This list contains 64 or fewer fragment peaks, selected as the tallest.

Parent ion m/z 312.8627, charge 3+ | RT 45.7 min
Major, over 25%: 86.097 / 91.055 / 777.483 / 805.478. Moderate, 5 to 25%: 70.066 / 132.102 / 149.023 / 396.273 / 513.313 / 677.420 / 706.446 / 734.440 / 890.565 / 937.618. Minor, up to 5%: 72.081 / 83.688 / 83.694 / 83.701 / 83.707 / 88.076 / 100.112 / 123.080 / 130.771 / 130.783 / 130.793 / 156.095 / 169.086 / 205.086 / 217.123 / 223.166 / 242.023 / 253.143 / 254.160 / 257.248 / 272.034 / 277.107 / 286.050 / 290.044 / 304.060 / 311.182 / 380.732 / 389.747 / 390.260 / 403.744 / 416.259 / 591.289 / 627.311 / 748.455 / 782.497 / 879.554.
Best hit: GPRLPRGAL
Estimated confidence: confident
Runners-up: -
PTMs: none
Formula: C41H73N15O10
Calculated mass: 935.5665 Da
Precursor mass error: -0.2 ppm
Matched intensity: 65%
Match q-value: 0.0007
Protein: EF-hand and coiled-coil domain-containing protein 1 (EFCC1, Q9HA90)
Residues: 158-166
Species: Homo sapiens
Assigned peaks:
- 132.102: y1
- 416.259: y4
- 513.313: y5
- 782.497: y7
- 879.554: y8
- 311.182: b3
- 156.095: b3^2
- 677.420: b6
- 734.440: b7
- 805.478: b8
- 706.446: a7
- 777.483: a8
- 70.066: Imm-P
- 86.097: Imm-L/I

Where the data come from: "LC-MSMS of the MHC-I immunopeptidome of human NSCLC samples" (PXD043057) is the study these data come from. The sample was prepared from Homo sapiens. Sample conditions: material: lung tumor tissue; clinical group: non-small cell lung carcinoma; extract: MHC class I immunoprecipitation (W6/32), eluted peptides. The workflow contained no protease digestion step. Data were collected on orbitrap.